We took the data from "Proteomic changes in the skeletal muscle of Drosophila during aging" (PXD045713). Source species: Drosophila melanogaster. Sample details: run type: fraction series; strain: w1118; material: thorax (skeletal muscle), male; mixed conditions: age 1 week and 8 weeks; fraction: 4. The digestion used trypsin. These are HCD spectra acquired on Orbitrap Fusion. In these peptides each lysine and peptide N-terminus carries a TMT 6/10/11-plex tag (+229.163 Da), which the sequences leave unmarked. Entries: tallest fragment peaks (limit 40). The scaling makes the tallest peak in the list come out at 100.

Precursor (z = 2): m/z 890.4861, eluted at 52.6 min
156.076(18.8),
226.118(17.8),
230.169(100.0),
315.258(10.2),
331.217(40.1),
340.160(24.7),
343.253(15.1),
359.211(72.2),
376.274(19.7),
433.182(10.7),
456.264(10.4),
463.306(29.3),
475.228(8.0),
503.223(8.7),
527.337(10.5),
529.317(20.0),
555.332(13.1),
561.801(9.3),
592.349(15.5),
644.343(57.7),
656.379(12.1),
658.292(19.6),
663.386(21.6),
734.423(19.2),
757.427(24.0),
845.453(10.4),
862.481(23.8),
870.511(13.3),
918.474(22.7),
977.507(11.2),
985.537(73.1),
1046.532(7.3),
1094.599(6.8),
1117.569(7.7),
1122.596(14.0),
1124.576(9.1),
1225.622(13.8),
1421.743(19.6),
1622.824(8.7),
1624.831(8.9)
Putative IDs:
  EPVTFDQAAESK | strong
Molecular formula: C73[13C]8H128N16[15N]2O26
Monoisotopic mass: 1778.9456 Da
Error: +6.8 ppm
Explained intensity: 57%
Bonds covered: 11 of 11
Taxon: Drosophila melanogaster
Residues whose order the peaks leave open: none
Fragment annotation: cleaved tag at 230.169, a_1 at 331.217, b_1 at 359.211, y_1 at 376.274, b_2 at 456.264, y_2 at 463.306, a_3 at 527.337, b_3 at 555.332, y_3 at 592.349, b_4 at 656.379, y_4 at 663.386, y_5 at 734.423, y_6-NH3 at 845.453, y_6 at 862.481, b_6 at 918.474, y_7 at 977.507, b_7 at 1046.532, b_8 at 1117.569, y_8 at 1124.576, y_9 at 1225.622, y_11 at 1421.743